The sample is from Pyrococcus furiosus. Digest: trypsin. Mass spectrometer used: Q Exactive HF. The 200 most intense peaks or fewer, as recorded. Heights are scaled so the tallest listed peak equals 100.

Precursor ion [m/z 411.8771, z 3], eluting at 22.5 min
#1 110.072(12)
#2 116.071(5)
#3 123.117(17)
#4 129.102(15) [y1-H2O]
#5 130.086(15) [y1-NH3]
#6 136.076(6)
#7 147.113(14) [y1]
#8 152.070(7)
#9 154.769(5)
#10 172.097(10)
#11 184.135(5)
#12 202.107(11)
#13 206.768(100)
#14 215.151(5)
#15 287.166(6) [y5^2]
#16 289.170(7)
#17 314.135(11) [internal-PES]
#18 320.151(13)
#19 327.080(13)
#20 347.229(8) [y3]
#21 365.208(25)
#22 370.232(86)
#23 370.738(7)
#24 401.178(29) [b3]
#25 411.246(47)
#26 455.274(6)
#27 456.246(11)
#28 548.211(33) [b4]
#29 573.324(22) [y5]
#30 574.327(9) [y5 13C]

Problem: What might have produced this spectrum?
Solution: DREM[Oxidation]LPESLK
Match confidence: near certain